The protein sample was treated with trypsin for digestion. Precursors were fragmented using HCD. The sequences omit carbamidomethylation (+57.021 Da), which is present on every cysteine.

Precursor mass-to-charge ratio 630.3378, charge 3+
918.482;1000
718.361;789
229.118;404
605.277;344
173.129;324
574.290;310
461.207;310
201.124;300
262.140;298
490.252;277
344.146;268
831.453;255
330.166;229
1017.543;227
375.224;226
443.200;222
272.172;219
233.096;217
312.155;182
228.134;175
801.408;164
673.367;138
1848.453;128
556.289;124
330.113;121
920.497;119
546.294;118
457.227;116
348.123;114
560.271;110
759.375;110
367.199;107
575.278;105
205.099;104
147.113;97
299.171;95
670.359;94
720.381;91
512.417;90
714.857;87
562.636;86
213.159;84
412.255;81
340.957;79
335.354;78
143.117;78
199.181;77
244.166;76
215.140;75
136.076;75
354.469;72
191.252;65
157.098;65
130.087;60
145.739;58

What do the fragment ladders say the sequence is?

The precursor ion (m/z 630.3378, charge 3+) has a neutral mass of 1887.992 Da.

We read the y series from the C-terminus, starting from water plus a proton (19.018):
y1 147.113: +128.095 = K
y2 262.140: +115.027 = D
y3 375.224: +113.084 = L/I
y4 490.252: +115.028 = D
y5 605.277: +115.025 = D
y6 718.361: +113.084 = L/I
y7 831.453: +113.092 = L/I
y8 918.482: +87.029 = S
y9 1017.543: +99.061 = V
From the last y ion to the intact peptide (MH+): 871.46 = a stretch that the mass alone does not identify

b ladder as read from the N-terminus, with a proton (1.007) as the base:
b2 229.118: +228.111 = maybe D + L/I, or E + V, or M + P; order not shown
b3 330.166: +101.048 = T
b4 461.207: +131.041 = M
b5 574.290: +113.083 = L/I

From b 574.290, y 1017.543 and the neutral mass: 298.17 = a stretch that the mass alone does not identify

The steps fix [228.111 Da]TML[298.17 Da]VSLLDDLDK, where a mass stands for residues that they leave open. I and L are not distinguished.

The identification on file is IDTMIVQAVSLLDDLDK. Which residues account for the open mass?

ID weighs 228.111, for the gap of 228.111.
VQA weighs 298.164, for the gap of 298.17.
Its calculated mass is 1887.986 Da, and the precursor gives 1887.992.

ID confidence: 0.99
Marked peaks: 147.113 = y1, 262.140 = y2, 375.224 = y3, 490.252 = y4, 605.277 = y5, 718.361 = y6, 831.453 = y7, 918.482 = y8, 1017.543 = y9, 229.118 = b2, 330.166 = b3, 461.207 = b4, 574.290 = b5, 130.087 = y1-NH3, 312.155 = b3-H2O, 443.200 = b4-H2O, 201.124 = a2, 546.294 = a5, 205.099 = internal-TM-CO, 213.159 = internal-IV, 228.134 = internal-VQ, 233.096 = internal-TM, 299.171 = internal-VQA, 330.113 = internal-DTM-H2O, 344.146 = internal-LDD, 348.123 = internal-DTM, 412.255 = internal-IVQA, 457.227 = internal-LLDD